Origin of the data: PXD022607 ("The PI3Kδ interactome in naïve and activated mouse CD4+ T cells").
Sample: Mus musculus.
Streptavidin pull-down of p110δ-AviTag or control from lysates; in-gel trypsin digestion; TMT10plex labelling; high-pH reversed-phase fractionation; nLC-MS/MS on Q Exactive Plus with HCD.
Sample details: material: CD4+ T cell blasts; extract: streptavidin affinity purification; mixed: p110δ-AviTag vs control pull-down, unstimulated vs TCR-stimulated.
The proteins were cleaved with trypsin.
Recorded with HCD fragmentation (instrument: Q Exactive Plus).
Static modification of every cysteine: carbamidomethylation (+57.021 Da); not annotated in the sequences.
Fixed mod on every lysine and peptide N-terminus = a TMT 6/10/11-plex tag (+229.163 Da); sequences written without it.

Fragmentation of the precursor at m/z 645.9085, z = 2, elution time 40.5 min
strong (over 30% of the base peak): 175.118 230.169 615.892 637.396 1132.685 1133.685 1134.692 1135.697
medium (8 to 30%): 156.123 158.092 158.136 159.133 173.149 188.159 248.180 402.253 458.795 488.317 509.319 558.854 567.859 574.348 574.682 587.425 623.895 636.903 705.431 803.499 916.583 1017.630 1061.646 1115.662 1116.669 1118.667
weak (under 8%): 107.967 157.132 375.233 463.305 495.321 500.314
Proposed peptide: SKEITVR 95%
Precursor mass error: -3.7 ppm; Intensity explained: 46%; Bonds covered: 4 of 6; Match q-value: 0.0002
Peaks accounted for:
175.118,y1
230.169,tag ion
637.396,precursor-17^2+
509.319,b5^2+
488.317,y4
803.499,b3
636.903,precursor-18^2+
558.854,b6^2+
1017.630,b5
458.795,b4^2+
158.092,y1-17
916.583,b4
375.233,y3
500.314,b5-18^2+